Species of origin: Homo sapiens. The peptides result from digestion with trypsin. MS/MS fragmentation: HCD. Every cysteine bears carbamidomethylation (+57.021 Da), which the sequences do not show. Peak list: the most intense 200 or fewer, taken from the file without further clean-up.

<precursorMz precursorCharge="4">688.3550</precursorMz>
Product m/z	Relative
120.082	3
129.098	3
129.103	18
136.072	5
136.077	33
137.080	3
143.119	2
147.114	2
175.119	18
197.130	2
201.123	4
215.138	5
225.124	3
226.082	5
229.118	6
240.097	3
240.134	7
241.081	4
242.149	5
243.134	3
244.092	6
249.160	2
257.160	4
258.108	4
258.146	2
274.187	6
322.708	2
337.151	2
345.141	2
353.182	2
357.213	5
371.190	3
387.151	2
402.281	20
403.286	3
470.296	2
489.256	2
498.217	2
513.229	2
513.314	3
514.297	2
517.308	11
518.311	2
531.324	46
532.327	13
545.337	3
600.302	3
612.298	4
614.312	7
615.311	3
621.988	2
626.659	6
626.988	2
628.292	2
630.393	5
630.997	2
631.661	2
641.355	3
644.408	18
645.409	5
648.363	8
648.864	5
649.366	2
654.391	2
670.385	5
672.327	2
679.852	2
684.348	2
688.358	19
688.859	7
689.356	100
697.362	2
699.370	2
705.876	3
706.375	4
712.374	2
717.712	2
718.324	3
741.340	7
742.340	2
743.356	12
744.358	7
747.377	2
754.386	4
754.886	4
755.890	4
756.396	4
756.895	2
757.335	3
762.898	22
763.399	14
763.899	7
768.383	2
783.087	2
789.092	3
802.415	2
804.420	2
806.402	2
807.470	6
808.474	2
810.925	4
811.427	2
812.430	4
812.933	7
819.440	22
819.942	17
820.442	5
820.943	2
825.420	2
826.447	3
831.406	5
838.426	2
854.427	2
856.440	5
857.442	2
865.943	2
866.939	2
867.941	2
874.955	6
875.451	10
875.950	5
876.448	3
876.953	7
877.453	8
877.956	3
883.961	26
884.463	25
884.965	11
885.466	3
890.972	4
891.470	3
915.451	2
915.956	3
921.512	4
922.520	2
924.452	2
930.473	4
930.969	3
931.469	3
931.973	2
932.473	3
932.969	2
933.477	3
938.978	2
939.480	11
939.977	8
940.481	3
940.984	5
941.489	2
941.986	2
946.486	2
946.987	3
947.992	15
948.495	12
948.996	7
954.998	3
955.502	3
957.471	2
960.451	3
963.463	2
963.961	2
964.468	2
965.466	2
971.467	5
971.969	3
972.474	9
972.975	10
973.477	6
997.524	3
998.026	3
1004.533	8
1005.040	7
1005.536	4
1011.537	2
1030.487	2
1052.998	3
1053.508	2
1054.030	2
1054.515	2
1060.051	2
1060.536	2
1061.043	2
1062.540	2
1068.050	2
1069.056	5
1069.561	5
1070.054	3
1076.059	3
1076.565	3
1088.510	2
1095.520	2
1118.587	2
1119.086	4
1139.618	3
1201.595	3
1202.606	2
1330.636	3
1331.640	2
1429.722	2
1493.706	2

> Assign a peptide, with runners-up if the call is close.
[Acetyl]-TNEKVELQELNDRFANYIEKVR
Est. probability: 0.99

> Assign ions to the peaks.
Imm-F: 120.082
Imm-Y: 136.077
Imm-Y iso1: 137.080
y1: 175.119
internal-VE-CO: 201.123
internal-EL-CO: 215.138
internal-EL-H2O: 225.124
internal-NE-H2O: 226.082
internal-VE: 229.118
b2-H2O: 240.097
internal-EK-H2O: 240.134
b2-NH3: 241.081
internal-LQ: 242.149
internal-EL: 243.134
internal-NE: 244.092
y2-NH3: 257.160
b2: 258.108
internal-EK: 258.146
y2: 274.187
y5(2+): 322.708
internal-ELQ-H2O: 353.182
internal-EKV: 357.213
internal-ELQ: 371.190
b3: 387.151
y3: 402.281
y3 iso1: 403.286
internal-KVEL: 470.296
internal-RFAN: 489.256
b4-NH3: 498.217
y4-H2O: 513.314
y4-NH3: 514.297
y4: 531.324
y4 iso1: 532.327
b5: 614.312
b5 iso1: 615.311
y5: 644.408
y5 iso1: 645.409
y10(2+): 648.363
y10(2+) iso1: 648.864
y10(2+) iso2: 649.366
parent(4+): 688.358
y11-NH3(2+): 697.362
y11(2+): 705.876
y11(2+) iso1: 706.375
b6: 743.356
b6 iso1: 744.358
y12-NH3(2+): 754.386
y12-NH3(2+) iso1: 754.886
y12(2+): 762.898
y12(2+) iso1: 763.399
y12(2+) iso2: 763.899
b13(2+): 806.402
y6: 807.470
y6 iso1: 808.474
y13-NH3(2+): 810.925
y13-NH3(2+) iso1: 811.427
y13(2+): 819.440
y13(2+) iso1: 819.942
y13(2+) iso2: 820.442
y13(2+) iso3: 820.943
b7-H2O: 838.426
b7: 856.440
b7 iso1: 857.442
y14-H2O(2+): 874.955
y14-NH3(2+): 875.451
y14-NH3(2+) iso1: 875.950
y14-NH3(2+) iso2: 876.448
y14(2+): 883.961
y14(2+) iso1: 884.463
y14(2+) iso2: 884.965
y14(2+) iso3: 885.466
b15(2+): 915.451
b15(2+) iso1: 915.956
y7: 921.512
y7 iso1: 922.520
y15-H2O(2+): 938.978
y15-NH3(2+): 939.480
y15-NH3(2+) iso1: 939.977
y15-NH3(2+) iso2: 940.481
y15-NH3(2+) iso3: 940.984
y15(2+): 947.992
y15(2+) iso1: 948.495
y15(2+) iso2: 948.996
b16-H2O(2+): 963.463
b16-H2O(2+) iso1: 963.961
b16-H2O(2+) iso2: 964.468
b16(2+): 972.474
b16(2+) iso1: 972.975
b16(2+) iso2: 973.477
y16(2+): 1004.533
y16(2+) iso1: 1005.040
y16(2+) iso2: 1005.536
y17-H2O(2+): 1060.051
y17-NH3(2+): 1060.536
y17-NH3(2+) iso1: 1061.043
y17(2+): 1069.056
y17(2+) iso1: 1069.561
y17(2+) iso2: 1070.054
b9-H2O: 1095.520
y18(2+): 1118.587
y18(2+) iso1: 1119.086
y9: 1139.618

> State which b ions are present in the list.
b2, b3, b5, b6, b7, b13, b15 and b16.

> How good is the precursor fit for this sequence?
We calculate m/z 688.3582, so the error is -4.6 ppm.

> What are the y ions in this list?
y1, y2, y3, y4, y5, y6, y7, y9, y10, y11, y12, y13, y14, y15, y16, y17 and y18.